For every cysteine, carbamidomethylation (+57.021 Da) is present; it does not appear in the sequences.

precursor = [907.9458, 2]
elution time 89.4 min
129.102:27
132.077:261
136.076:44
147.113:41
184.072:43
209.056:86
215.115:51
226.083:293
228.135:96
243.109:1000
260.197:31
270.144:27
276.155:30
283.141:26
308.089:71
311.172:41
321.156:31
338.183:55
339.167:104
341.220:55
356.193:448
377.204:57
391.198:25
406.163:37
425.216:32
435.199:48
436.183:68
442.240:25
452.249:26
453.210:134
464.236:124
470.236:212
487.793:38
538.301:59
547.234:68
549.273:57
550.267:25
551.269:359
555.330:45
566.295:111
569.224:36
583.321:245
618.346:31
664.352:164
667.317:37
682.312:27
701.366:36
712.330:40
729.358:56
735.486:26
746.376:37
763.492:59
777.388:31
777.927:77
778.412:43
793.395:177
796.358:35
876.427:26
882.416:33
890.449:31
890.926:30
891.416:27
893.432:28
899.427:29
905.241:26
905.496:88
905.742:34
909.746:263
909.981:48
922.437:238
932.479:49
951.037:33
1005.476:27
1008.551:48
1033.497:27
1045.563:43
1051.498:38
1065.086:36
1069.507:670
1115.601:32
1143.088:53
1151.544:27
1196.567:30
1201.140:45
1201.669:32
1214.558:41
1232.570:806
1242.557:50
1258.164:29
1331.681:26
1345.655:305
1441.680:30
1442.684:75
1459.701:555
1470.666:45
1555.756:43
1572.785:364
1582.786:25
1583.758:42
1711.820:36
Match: NQLNLYFEEISSTEK [near certain, 99%]
Mods: none | Theoretical neutral mass: 1813.8734 Da | Bonds covered: 13 of 14 | Observed mass: 1813.877 Da | Order taken from the database: N1-Q2
Fragment annotation:
* 129.102 = y1-18
* 136.076 = immonium Y
* 147.113 = y1
* 215.115 = a2
* 226.083 = b2-17
* 228.135 = int LN
* 243.109 = b2
* 276.155 = y2
* 338.183 = b3-18
* 339.167 = b3-17
* 341.220 = int LNL
* 356.193 = b3
* 377.204 = y3
* 391.198 = int NLY
* 406.163 = int FEE
* 442.240 = a4
* 453.210 = b4-17
* 464.236 = y4
* 470.236 = b4
* 551.269 = y5
* 555.330 = a5
* 566.295 = b5-17
* 569.224 = int YFEE
* 583.321 = b5
* 664.352 = y6
* 729.358 = b6-17
* 793.395 = y7
* 876.427 = b7-17
* 899.427 = prec-17^2+
* 922.437 = y8
* 1005.476 = b8-17
* 1051.498 = y9-18
* 1069.507 = y9
* 1151.544 = b9
* 1214.558 = y10-18
* 1232.570 = y10
* 1345.655 = y11
* 1441.680 = y12-18
* 1459.701 = y12
* 1555.756 = y13-17
* 1572.785 = y13

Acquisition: Conditions of this sample: organism: Ixodes scapularis; material: saliva. Proteolysis: trypsin. Acquired on Q Exactive.